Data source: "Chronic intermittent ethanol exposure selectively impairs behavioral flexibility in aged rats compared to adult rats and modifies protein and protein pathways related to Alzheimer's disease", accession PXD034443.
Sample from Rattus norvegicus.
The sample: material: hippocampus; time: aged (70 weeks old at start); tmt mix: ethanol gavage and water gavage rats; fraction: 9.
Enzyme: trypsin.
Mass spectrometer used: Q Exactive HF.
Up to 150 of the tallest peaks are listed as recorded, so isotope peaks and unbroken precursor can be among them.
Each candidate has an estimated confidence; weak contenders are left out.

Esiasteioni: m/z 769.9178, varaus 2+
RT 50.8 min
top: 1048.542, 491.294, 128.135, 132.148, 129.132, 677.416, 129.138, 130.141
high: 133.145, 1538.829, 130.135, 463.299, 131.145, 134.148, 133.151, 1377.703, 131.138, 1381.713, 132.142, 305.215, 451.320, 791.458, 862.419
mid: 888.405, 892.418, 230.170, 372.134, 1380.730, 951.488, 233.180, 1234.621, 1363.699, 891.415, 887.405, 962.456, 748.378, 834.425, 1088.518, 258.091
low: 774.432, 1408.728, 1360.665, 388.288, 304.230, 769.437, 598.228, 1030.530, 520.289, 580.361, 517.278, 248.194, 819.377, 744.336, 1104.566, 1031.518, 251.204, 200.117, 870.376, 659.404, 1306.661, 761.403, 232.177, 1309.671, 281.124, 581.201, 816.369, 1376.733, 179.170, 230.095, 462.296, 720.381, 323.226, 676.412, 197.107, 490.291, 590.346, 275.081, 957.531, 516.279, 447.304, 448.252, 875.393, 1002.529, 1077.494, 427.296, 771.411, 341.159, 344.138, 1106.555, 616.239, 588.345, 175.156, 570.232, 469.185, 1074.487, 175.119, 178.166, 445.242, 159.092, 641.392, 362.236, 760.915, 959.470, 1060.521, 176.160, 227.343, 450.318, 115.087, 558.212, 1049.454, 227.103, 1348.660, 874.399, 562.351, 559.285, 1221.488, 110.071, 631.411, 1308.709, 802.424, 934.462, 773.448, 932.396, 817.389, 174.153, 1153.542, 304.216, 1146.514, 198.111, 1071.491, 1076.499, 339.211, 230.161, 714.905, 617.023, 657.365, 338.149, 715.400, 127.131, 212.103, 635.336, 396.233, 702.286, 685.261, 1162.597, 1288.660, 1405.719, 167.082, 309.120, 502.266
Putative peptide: [TMTpro]-WPC[Carbamidomethyl]NPEK[TMTpro]
How sure: 99%
Theoretical neutral mass: 1537.8208 Da
Precursor mass error: +0.1 ppm
Share of listed intensity explained: 80%
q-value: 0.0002
Measured neutral mass: 1537.821 Da
Identified fragments: y6 1048.542; b1 491.294; reporter ion 128.135; reporter ion 132.148; reporter ion 129.132; y3 677.416; reporter ion 129.138; reporter ion 130.141; reporter ion 133.145; precursor 1538.829; reporter ion 130.135; a1 463.299; reporter ion 131.145; reporter ion 134.148; reporter ion 133.151; reporter ion 131.138; reporter ion 132.142; whole tag 305.215; y1 451.320; y4 791.458; b4 862.419; PC[Carbamidomethyl]N internal 372.134; y5 951.488; b3 748.378; a4 834.425; b6 1088.518; PC[Carbamidomethyl] internal 258.091; y4-NH3 774.432; PC[Carbamidomethyl]NPE internal 598.228; y6-H2O 1030.530; y2 580.361; y6-NH3 1031.518; y3-H2O 659.404; precursor-NH3++ 761.403; PC[Carbamidomethyl]-CO internal 230.095; a3 720.381; C[Carbamidomethyl]N internal 275.081; b2 588.345; PC[Carbamidomethyl]NP internal 469.185; imm W 159.092; precursor-H2O++ 760.915; b5 959.470; a6 1060.521; PE internal 227.103; y2-H2O 562.351; y5-NH3 934.462; y4-H2O 773.448; b6-NH3 1071.491; reporter ion 127.131; NP internal 212.103; y4++ 396.233